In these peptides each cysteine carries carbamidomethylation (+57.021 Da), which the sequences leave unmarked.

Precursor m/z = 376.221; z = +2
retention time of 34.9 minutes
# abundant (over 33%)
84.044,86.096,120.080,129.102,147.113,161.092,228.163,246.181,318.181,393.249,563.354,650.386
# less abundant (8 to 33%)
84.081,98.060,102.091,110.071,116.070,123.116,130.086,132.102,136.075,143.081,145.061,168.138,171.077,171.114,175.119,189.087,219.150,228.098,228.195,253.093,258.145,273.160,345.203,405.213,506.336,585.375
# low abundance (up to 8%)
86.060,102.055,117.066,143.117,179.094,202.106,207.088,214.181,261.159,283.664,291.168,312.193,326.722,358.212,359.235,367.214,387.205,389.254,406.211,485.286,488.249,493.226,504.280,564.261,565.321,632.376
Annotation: y1 at 147.113, y2 at 246.181, y3 at 393.249, y4 at 506.336, y5 at 563.354, y6 at 650.386, b2 at 189.087, y1-H2O at 129.102, y1-NH3 at 130.086, y6-H2O at 632.376, b2-H2O at 171.077, b3-H2O at 228.098, b5-H2O at 488.249, a2 at 161.092, precursor-H2O 2+ at 367.214, internal-SG-CO at 117.066, internal-GI-CO at 143.117, internal-SG at 145.061, internal-GI at 171.114, internal-SGI at 258.145, internal-IF at 261.159, internal-GIF at 318.181, internal-SGIF at 405.213, imm K-NH3 at 84.081, imm L/I at 86.096, imm F at 120.080
Best candidate: TSGIFVK
Confidence: very strong, 99%
Mods: none; Formula: C35H58N8O10; Calculated mass: 750.4276 Da; Cleavages seen: 6 of 6; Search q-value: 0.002; Source protein: Exostosin-like 2 (EXTL2, Q9UBQ6); Precursor neutral mass: 750.427 Da; Residues whose order the peaks leave open: none

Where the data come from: Sample source (organism): Homo sapiens. Digest: trypsin. Spectra were acquired by HCD fragmentation.